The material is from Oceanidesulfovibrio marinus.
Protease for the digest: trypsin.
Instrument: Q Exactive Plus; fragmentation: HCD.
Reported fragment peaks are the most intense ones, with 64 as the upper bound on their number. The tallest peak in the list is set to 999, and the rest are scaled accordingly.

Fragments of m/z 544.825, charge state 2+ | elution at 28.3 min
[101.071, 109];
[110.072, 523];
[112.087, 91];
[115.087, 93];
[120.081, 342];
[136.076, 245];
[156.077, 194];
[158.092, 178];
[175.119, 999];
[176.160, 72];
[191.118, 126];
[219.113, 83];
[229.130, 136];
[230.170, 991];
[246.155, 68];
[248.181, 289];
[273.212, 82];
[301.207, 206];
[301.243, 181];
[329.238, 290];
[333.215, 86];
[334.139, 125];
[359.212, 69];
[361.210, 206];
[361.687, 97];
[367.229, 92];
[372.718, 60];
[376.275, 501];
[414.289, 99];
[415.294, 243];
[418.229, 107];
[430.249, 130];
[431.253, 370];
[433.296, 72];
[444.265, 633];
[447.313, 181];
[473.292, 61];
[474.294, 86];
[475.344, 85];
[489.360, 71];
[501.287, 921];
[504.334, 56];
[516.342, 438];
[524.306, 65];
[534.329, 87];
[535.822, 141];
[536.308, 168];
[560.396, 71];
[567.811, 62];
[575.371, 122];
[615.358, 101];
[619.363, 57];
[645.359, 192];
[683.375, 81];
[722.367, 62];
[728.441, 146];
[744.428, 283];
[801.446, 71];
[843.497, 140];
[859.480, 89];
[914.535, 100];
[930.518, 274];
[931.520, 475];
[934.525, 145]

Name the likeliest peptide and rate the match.
1. (+229.16)-MIGNVVAR	0.99

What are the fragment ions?
175.119 = y1 | 246.155 = y2 | 615.358 = y6 | 728.441 = y7 | 361.210 = b1 | 474.294 = b2 | 645.359 = b4 | 744.428 = b5 | 843.497 = b6 | 914.535 = b7 | 158.092 = y1-NH3 | 229.130 = y2-NH3 | 333.215 = a1 | 535.822 = prec-H2O 2+ | 536.308 = prec-NH3 2+ | 112.087 = imm. R-NH3 | 230.170 = tag ion

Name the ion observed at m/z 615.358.
The peak at m/z 615.358 belongs to y6, i.e. the last 6 residues (GNVVAR), charge 1+.

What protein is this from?
ATP synthase subunit delta (atpH, A0ABX6NIG0), residues 1 to 8.

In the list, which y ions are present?
y1, y2, y6 and y7.

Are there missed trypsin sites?
No missed cleavages.